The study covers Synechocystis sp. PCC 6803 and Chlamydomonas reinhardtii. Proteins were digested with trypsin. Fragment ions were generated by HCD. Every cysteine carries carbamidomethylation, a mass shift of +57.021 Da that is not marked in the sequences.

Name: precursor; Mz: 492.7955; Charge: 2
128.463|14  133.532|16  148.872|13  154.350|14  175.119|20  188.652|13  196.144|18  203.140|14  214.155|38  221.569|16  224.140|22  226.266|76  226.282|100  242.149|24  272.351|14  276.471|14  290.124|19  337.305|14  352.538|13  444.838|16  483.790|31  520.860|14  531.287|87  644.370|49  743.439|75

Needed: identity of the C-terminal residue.
The residue is arginine (R).

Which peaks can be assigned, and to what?
531.287 → y5
743.439 → y7
644.370 → y6
214.155 → a2
483.790 → prec-H2O++
242.149 → b2
224.140 → b2-H2O
175.119 → y1

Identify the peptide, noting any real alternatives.
QLVIGGLER
ID confidence: confident

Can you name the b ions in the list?
b2.

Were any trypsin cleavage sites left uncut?
The peptide contains none.

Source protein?
Lysine--tRNA ligase (CHLRE_03g160500v5, A8J7C8, Chlamydomonas reinhardtii), residues 314 to 322.

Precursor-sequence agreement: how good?
The m/z should be 492.7955 in theory, so the error is +0.1 ppm.